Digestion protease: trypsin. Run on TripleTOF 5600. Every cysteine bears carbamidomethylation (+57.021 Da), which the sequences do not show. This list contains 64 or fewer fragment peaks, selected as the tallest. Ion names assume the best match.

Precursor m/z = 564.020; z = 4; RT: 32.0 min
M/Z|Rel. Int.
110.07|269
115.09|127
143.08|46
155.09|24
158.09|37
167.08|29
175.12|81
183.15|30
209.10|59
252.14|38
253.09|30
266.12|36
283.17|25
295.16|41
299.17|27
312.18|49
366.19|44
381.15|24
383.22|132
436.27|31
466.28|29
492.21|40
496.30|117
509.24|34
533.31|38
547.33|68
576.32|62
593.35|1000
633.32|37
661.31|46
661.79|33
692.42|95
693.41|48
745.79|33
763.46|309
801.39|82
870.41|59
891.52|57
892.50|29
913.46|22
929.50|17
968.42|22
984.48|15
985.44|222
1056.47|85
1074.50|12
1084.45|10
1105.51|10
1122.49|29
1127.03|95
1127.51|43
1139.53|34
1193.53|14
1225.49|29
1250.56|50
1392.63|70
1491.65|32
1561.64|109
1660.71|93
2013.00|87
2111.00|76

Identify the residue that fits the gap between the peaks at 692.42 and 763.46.
The match is alanine (A): gap 71.04, residue mass 71.04.

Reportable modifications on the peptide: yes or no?
Yes: phosphorylation on S4.

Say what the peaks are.
y_5 (593.35), y_7 (763.46), imm H (110.07), y_3 (383.22), a_2 (115.09), y_4 (496.30), b_14 (1561.64), y_6 (692.42), p(2+) (1127.03), b_15 (1660.71), y_18-H3PO4 (2013.00), y_1 (175.12), y_18 (2111.00), b_13-H3PO4 (1392.63), y_5-NH3 (576.32), internal AH (209.10), y_8 (891.52), y_2 (312.18), b_2 (143.08), y_3-NH3 (366.19), b_11-H3PO4 (1127.51), y_2-NH3 (295.16), y_1-NH3 (158.09), internal HQ (266.12), b_13(2+) (745.79), internal DH (253.09), b_11 (1225.49), internal DHQ (381.15)

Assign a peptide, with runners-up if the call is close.
AADS(ph)PARDFVDHQAVPLAHR
Conf.: 99%